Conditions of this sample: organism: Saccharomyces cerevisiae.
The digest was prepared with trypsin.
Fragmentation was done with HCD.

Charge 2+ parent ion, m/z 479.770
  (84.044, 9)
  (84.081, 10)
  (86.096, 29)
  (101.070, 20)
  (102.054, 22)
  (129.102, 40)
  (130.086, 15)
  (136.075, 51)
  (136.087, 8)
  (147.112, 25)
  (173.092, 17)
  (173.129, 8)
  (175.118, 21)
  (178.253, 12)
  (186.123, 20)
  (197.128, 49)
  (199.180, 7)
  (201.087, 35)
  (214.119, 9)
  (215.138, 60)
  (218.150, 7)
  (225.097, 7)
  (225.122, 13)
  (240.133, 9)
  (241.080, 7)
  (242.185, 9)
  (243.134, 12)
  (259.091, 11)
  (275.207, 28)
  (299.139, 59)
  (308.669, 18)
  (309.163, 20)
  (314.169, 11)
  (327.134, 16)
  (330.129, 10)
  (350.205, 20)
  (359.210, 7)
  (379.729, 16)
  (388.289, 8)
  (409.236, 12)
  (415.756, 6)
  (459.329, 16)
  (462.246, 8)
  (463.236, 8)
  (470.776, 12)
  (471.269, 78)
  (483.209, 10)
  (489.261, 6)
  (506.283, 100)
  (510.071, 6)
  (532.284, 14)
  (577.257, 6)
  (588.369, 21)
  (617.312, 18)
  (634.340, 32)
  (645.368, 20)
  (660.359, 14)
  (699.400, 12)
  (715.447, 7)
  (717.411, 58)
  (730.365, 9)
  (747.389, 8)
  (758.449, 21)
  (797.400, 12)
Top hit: AELLNDRK
Confidence: fairly high, 95%
PTMs: none | Formula: C40H71N13O14 | Calculated monoisotopic mass: 957.5243 Da
Fragment matches: 84.044 -> immonium E-18, 84.081 -> immonium K-17, 86.096 -> immonium L/I, 102.054 -> immonium E, 129.102 -> y1-18, 130.086 -> y1-17, 147.112 -> y1, 173.092 -> a2, 201.087 -> b2, 314.169 -> b3, 379.729 -> y6(2+), 532.284 -> y4, 645.368 -> y5, 758.449 -> y6